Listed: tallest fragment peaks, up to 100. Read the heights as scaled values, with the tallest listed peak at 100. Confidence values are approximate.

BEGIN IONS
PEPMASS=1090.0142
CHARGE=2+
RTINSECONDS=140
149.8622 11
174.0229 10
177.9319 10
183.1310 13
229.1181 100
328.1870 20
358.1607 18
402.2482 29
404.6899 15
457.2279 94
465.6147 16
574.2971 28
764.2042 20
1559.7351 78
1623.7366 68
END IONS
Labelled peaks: {"402.2482": "y_3 +LNR", "574.2971": "y_5 +GD", "1623.7366": "y_14", "229.1181": "b_2 +VE", "328.1870": "b_3 +V", "457.2279": "b_4 +E", "1559.7351": "y_14-CH4SO", "358.1607": "EVE internal"}
Best hit: VEVEVPEEYM(+15.99)GDVIGDLNR
P(correct): 90%
Modifications: oxidation on M10
Elemental formula: C93H147N23O35S
Monoisotopic mass: 2178.0151 Da
Precursor mass error: -0.6 ppm
Bond coverage: 6 of 18
Protein: Elongation factor G (fusA, P56002)
Position in protein: 607-625
Species: Helicobacter pylori
Observed mass: 2178.014 Da
Order not fixed by the main ion series: V1-E2, P6-I14, G15-D16, L17-R19

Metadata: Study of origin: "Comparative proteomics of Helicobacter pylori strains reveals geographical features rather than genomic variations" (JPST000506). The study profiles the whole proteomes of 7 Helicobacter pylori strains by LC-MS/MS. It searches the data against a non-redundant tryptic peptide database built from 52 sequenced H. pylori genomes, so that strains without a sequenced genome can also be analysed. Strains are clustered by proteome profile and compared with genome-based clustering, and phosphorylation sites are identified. Sample details: organism: Helicobacter pylori. The proteins underwent trypsin digestion.